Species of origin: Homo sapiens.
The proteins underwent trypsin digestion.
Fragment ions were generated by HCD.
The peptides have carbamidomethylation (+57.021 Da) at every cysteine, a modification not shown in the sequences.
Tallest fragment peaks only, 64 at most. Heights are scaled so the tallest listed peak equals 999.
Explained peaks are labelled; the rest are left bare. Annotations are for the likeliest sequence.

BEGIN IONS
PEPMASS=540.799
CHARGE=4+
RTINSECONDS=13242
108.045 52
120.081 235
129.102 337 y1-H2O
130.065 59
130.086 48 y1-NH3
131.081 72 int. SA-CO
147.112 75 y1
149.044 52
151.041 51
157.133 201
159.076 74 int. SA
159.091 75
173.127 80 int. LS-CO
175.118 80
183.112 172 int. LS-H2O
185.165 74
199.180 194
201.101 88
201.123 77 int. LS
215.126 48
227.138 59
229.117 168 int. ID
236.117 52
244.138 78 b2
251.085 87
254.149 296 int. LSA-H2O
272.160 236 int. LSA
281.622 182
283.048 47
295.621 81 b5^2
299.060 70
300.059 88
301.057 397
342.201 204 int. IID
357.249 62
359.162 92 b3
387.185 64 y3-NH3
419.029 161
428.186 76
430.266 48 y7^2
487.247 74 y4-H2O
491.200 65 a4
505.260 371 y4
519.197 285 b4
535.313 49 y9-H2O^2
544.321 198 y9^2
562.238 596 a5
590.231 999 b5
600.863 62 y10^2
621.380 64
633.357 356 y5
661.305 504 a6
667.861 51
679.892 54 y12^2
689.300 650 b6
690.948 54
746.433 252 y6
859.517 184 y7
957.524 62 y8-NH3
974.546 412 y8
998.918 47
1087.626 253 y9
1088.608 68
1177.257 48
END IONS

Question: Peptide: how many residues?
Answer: 19 amino acid residues.

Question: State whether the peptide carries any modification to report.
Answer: No, none.

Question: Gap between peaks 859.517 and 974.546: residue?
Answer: The residue matching the gap of 115.029 is aspartate (D), residue mass 115.027.

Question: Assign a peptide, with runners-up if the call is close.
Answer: {"SRDCAVLSAIIDLIKTQEK": "99%"}

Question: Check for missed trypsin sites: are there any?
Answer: 2 skipped, after R2 and K15.

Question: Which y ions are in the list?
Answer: y1, y4, y5, y6, y7, y8, y9, y10 and y12.

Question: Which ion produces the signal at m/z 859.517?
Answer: The identity of the m/z 859.517 peak is y7: the last 7 residues (LIKTQEK), charge 1+.